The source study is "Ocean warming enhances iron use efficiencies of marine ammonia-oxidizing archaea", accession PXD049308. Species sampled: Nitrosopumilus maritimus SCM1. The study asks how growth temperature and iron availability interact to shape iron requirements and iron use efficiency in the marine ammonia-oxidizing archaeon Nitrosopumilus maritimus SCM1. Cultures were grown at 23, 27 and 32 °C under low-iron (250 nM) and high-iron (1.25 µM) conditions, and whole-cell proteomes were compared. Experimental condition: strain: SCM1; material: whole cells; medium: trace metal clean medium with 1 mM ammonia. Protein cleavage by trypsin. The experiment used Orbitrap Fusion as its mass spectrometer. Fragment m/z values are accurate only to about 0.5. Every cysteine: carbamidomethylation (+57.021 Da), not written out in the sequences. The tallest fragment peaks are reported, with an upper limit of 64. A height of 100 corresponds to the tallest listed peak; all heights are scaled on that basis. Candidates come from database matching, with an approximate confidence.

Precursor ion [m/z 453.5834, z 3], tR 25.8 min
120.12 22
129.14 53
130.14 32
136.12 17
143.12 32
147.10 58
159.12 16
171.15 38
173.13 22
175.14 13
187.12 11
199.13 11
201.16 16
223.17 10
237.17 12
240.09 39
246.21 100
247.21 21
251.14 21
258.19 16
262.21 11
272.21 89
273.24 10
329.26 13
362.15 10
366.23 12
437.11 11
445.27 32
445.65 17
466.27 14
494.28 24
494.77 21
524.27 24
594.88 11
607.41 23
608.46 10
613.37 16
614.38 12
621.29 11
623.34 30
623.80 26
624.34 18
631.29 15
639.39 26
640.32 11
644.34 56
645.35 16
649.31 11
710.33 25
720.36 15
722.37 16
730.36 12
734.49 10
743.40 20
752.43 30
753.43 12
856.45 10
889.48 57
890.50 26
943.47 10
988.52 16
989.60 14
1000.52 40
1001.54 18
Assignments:
129.14,y1-H2O
136.12,imm. Y
143.12,a2
147.10,y1
171.15,b2
240.09,b3-H2O
246.21,y2
258.19,b3
445.27,y7²⁺
494.77,y8²⁺
524.27,y4
594.88,y10²⁺
607.41,b6
608.46,b6 isotope
621.29,y5-H2O
623.34,y11²⁺
639.39,y5
640.32,y5 isotope
752.43,y6
753.43,y6 isotope
889.48,y7
890.50,y7 isotope
988.52,y8
Best hit: IGSLVHIDYDVK (prob. 99%)
Modified residues: none
Mass error: +3.1 ppm
Share of listed intensity explained: 47%
Protein's organism: Nitrosopumilus maritimus
Neutral mass: 1357.728 Da